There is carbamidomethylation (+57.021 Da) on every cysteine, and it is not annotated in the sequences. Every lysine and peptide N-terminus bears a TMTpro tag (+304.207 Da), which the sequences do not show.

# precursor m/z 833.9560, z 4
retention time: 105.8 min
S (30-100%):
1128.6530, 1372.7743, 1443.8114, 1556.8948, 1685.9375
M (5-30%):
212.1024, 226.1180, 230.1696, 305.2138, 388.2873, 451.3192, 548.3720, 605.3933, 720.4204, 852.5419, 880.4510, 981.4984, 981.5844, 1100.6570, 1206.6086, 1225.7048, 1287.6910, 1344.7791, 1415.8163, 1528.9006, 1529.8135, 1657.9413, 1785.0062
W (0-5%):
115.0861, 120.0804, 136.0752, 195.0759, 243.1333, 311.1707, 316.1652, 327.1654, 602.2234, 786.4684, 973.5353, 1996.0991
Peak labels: 1443.8114 -> b7; 1685.9375 -> b9; 1128.6530 -> b4; 1372.7743 -> b6; 1556.8948 -> b8; 605.3933 -> y3; 1206.6086 -> y8; 981.5844 -> b3; 548.3720 -> y2; 451.3192 -> y1; 1785.0062 -> b10; 852.5419 -> b2; 1344.7791 -> a6; 226.1180 -> internal PQ; 981.4984 -> y6; 1415.8163 -> a7; 1225.7048 -> b5; 720.4204 -> y4; 1100.6570 -> a4; 305.2138 -> cleaved tag; 880.4510 -> y5; 1657.9413 -> a9; 1528.9006 -> a8; 327.1654 -> internal PQT; 1996.0991 -> b12-H2O; 243.1333 -> internal LE; 602.2234 -> internal PQTCD; 316.1652 -> internal PFA; 120.0804 -> immonium F
First choice: KDEFPFALEVQTLPQTCDGPK - very strong
Mods: only the fixed ones
Theoretical neutral mass: 3331.7944 Da
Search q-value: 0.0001

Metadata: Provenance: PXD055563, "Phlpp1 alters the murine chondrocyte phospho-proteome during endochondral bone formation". The sample was obtained from Mus musculus. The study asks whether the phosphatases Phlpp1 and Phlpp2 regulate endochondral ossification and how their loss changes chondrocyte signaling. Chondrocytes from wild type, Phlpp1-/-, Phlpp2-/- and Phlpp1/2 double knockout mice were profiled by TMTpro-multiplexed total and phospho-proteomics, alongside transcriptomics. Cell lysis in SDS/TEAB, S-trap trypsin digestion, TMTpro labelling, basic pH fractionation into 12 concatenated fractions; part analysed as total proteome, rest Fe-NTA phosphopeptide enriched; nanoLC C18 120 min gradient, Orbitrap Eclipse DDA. Sample conditions: material: chondrocytes; extract: total protein (unenriched); fraction: 07. The digest was prepared with trypsin.